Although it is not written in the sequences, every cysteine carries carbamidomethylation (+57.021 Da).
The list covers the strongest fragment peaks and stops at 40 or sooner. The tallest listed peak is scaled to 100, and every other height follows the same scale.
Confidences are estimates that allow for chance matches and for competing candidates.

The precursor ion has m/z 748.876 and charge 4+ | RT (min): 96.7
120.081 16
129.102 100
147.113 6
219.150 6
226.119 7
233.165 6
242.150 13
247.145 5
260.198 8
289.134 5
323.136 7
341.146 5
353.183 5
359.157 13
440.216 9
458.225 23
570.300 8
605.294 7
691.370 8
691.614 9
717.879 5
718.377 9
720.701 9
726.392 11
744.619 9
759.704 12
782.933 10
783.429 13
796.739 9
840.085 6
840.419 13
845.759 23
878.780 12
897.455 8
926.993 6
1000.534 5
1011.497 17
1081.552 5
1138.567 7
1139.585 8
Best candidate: DDKVFLDCFCKIAAGIKNNSNGHQLK, probability 99%
Modified residues: only the fixed ones
Share of listed intensity explained: 81%
Cleavages seen: 14 of 25
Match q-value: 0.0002
Measured neutral mass: 2991.475 Da
Explained peaks:
imm F: 120.081
y(1)-H2O: 129.102
y(1): 147.113
int VF-CO: 219.150
int QL: 242.150
int VF: 247.145
y(2): 260.198
int CK: 289.134
b(3)-H2O: 341.146
b(3): 359.157
b(4)-H2O: 440.216
b(4): 458.225
y(10)²⁺: 570.300
b(5): 605.294
y(14)-NH3²⁺: 717.879
b(6): 718.377
y(19)³⁺: 720.701
y(14)²⁺: 726.392
precursor-NH3⁴⁺: 744.619
y(15)²⁺: 782.933
y(15)²⁺ isotope: 783.429
y(21)³⁺: 796.739
y(22)³⁺: 845.759
y(23)³⁺: 878.780
y(8): 897.455
y(17)²⁺: 926.993
y(18)²⁺: 1000.534
y(9): 1011.497
y(10): 1139.585

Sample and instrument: Enzyme used for proteolysis: Asp-N. The measurements used Orbitrap Exploris 480 as the mass spectrometer and HCD for fragmentation.